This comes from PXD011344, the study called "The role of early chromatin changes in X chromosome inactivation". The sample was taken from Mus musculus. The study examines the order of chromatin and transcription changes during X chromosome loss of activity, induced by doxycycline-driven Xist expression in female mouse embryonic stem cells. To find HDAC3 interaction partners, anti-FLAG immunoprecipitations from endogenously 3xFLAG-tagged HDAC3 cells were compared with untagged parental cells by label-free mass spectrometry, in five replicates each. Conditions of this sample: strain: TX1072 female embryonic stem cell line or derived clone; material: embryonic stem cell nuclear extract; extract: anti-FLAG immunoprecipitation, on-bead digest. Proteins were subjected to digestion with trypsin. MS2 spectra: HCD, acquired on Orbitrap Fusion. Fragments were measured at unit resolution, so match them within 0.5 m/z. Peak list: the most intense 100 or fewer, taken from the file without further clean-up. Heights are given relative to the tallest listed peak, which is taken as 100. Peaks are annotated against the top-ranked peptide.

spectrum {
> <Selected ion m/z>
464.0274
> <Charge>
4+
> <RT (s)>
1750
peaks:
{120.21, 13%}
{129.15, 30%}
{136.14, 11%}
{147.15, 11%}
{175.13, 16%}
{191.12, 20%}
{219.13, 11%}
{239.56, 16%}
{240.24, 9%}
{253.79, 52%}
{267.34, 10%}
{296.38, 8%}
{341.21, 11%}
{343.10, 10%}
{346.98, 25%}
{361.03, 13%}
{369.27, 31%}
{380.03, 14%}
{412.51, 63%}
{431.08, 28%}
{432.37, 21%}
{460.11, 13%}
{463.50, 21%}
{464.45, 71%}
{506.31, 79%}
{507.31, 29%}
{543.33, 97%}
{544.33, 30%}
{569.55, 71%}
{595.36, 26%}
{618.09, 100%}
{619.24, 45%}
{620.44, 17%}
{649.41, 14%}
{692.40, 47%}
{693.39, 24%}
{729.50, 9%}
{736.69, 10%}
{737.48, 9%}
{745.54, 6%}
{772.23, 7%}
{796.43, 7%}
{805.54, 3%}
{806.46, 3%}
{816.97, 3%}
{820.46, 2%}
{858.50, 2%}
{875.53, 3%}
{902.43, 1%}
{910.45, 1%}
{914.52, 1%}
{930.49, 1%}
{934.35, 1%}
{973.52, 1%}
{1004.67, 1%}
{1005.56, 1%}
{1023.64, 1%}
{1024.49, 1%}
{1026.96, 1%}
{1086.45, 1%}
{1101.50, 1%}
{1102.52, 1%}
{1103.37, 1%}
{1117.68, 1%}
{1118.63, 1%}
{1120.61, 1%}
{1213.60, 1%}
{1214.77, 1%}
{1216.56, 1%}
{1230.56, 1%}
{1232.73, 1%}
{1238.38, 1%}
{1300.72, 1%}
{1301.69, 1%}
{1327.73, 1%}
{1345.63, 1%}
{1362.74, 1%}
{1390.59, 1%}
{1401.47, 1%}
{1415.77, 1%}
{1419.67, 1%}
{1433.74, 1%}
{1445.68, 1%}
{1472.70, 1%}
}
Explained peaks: 129.15 = a1 | 175.13 = y1 | 253.79 = b4++ | 369.27 = b3 | 380.03 = y10+++ | 412.51 = y11+++ | 506.31 = b4 | 507.31 = b4 isotope | 543.33 = y5 | 544.33 = y5 isotope | 569.55 = y10++ | 618.09 = y11++
Putative peptide: RVIHLPPLIRDPPSSR
Estimated confidence: almost certain
Molecular formula: C83H141N27O21
Calculated mass: 1852.0795 Da
Mass error: +0.5 ppm
Matched intensity: 51%
Protein match: Immunoglobulin-like domain-containing receptor 1 (Ildr1, Q8CBR1)
Location: 328-343
Species: Mus musculus
Measured neutral mass: 1852.080 Da
Stretches of unproven order: R1-I3, P7-D11, P12-S15